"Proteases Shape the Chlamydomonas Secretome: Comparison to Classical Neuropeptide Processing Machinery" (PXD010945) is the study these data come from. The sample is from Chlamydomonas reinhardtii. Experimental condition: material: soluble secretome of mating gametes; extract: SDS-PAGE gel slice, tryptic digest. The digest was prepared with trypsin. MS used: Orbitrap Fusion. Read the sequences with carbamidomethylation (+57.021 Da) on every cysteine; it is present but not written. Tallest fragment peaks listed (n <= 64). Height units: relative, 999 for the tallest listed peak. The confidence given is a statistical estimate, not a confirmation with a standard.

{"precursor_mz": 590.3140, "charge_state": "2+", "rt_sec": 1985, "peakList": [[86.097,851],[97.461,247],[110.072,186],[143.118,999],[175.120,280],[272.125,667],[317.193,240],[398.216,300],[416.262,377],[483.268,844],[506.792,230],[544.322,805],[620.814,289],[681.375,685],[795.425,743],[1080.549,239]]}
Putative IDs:
* VDGINHQVAAR, 0.99
Calculated mass: 1178.6156 Da
Mass error: -1.8 ppm
Matched intensity: 78%
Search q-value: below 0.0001
Neutral mass: 1178.613 Da
Order taken from the database: none
Ions assigned: y1 at 175.120, y3 at 317.193, y4 at 416.262, y5 at 544.322, y6 at 681.375, y7 at 795.425, y7^2+ at 398.216, y9^2+ at 483.268, y10 at 1080.549, b3 at 272.125, Imm-L/I at 86.097, Imm-H at 110.072